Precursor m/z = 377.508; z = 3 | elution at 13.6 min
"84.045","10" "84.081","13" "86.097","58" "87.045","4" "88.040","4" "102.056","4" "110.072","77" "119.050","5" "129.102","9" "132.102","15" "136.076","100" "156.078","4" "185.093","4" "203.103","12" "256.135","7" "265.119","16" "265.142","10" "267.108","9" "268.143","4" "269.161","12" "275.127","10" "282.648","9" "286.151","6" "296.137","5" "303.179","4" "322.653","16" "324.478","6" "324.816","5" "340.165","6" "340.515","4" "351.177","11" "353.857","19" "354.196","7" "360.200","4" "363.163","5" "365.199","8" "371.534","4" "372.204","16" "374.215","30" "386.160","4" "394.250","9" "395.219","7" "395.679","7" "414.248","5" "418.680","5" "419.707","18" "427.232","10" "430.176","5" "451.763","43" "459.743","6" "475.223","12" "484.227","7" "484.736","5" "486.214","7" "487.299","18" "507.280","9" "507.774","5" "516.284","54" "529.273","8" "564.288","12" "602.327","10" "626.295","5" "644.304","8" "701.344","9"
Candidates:
- YEHHHSAHL: firm, 99%
Elemental formula: C50H67N17O14
Bonds covered: 7 of 8
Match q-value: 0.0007
Protein's organism: Homo sapiens
Observed mass: 1129.502 Da
Marked peaks: 132.10 [y1], 269.16 [y2], 427.23 [y4], 564.29 [y5], 282.65 [y5++], 701.34 [y6], 351.18 [y6++], 419.71 [y7++], 484.23 [y8++], 430.18 [b3], 475.22 [y8-H2O++], 265.12 [a2], 267.11 [int(EH)], 275.13 [int(HH)], 296.14 [int(HSA)], 84.05 [Imm-E-H2O], 86.10 [Imm-L/I], 102.06 [Imm-E], 110.07 [Imm-H], 136.08 [Imm-Y]
Probably mixed in: REKDDIQRA/3 at m/z 377.53, with 286.15 [b2], 374.22 [y3], 414.25 [b3], 487.30 [y4], 529.27 [b4], 602.33 [y5], 644.30 [b5]

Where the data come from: The sample comes from Homo sapiens. The sample: strain: HMy2.C1R transfected with HLA-B*40:02; material: B lymphoblastoid cells; extract: HLA class I-bound peptides (W6/32 immunoaffinity, acid elution). The peptides were analyzed without enzymatic digestion. Data were collected with HCD fragmentation on Q Exactive.